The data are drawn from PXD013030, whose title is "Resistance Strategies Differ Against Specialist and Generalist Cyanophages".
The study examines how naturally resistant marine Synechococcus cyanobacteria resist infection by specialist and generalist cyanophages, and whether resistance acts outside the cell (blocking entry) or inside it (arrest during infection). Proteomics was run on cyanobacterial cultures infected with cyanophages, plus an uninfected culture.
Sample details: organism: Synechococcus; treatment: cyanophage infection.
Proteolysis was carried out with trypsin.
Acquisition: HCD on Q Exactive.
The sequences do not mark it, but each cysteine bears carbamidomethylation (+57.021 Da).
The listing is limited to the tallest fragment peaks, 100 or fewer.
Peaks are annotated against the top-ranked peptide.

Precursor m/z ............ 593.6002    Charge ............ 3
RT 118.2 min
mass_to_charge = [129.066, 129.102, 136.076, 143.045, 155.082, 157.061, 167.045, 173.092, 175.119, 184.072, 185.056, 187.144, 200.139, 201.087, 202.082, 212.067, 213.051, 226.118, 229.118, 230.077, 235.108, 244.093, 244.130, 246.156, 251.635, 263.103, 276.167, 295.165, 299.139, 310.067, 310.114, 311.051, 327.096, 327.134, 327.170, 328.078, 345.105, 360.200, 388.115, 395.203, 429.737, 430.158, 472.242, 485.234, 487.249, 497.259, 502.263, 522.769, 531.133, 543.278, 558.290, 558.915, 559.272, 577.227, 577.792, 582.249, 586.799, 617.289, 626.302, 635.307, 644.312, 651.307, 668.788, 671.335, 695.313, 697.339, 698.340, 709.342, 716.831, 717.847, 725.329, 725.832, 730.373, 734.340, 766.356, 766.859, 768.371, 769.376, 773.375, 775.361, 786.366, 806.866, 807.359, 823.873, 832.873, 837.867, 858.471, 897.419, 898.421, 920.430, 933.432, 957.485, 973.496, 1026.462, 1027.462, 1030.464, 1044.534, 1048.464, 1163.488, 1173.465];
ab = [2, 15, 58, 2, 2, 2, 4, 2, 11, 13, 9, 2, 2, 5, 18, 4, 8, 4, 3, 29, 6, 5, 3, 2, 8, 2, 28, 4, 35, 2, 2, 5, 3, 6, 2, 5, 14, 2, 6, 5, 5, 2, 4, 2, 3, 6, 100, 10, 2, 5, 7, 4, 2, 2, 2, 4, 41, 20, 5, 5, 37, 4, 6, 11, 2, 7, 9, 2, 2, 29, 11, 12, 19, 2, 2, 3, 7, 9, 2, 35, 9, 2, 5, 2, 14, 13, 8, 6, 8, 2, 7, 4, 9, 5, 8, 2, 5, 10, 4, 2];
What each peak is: 175.119 y1 | 276.167 y2 | 502.263 y4 | 251.635 y4 2+ | 617.289 y5 | 730.373 y6 | 858.471 y7 | 429.737 y7 2+ | 973.496 y8 | 487.249 y8 2+ | 1044.534 y9 | 522.769 y9 2+ | 558.290 y10 2+ | 586.799 y11 2+ | 644.312 y12 2+ | 717.847 y13 2+ | 775.361 y14 2+ | 832.873 y15 2+ | 230.077 b2 | 345.105 b3 | 485.234 y4-NH3 | 577.792 y11-H2O 2+ | 635.307 y12-H2O 2+ | 766.356 y14-H2O 2+ | 823.873 y15-H2O 2+ | 212.067 b2-H2O | 213.051 b2-NH3 | 327.096 b3-H2O | 328.078 b3-NH3 | 202.082 a2 | 129.066 internal GA | 229.118 internal LD | 235.108 internal DF-CO | 244.093 internal DGA | 244.130 internal DK | 263.103 internal DF | 472.242 internal DKLD | 766.859 y14-H2O 2+ isotope
Top hit: NDDFDGAADKLDPETR
ID confidence: confident, 99%
Modifications: none; Elemental formula: C73H111N21O31; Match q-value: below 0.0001; Observed mass: 1777.779 Da; Order not shown by the fragments: P13-E14